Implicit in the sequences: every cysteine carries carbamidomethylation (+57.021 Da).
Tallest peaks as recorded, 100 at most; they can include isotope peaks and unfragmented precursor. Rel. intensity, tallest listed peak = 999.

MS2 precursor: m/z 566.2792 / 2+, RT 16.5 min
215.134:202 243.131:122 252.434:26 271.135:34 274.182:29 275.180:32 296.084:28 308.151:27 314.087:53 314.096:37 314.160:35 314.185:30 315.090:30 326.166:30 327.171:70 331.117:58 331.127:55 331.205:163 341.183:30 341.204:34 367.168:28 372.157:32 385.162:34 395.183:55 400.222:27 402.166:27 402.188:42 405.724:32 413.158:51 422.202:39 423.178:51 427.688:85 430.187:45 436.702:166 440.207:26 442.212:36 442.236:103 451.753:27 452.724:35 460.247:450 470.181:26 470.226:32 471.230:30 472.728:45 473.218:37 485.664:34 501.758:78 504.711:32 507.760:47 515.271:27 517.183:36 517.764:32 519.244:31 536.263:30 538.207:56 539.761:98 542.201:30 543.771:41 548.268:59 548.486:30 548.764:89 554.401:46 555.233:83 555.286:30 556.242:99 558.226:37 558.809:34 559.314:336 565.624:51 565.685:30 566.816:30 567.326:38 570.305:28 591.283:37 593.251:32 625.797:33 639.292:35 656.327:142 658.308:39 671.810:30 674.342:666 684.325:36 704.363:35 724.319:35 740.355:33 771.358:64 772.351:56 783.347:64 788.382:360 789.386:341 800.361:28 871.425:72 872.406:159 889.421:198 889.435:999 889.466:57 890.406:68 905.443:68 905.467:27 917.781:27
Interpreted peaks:
y2+ +VR	274.182
y3+ +G	331.205
y4+ +E	460.247
y5+ +V	559.314
y6+ +D	674.342
y7+ +N	788.382
y8+ +T	889.435
y9++ +I	501.758
b2+ +EI	243.131
y3-NH3+	314.185
y4-H2O+	442.236
y6-H2O+	656.327
y7-NH3+	771.358
y8-H2O+	871.425
y8-NH3+	872.406
y8-NH3++	436.702
b3-H2O+	326.166
b4-H2O+	440.207
b5-H2O+	555.233
b7-H2O+	783.347
a2+	215.134
TNDV internal	430.187
y7+ M+1	789.386
Leading candidate: EITNDVEGVR
ID confidence: 99%
Calculated mass: 1130.5568 Da
Mass error: -11.4 ppm
Share of listed intensity explained: 59%
Cleavages seen: 8 of 9
Neutral mass: 1130.544 Da

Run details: Enzyme used for proteolysis: trypsin.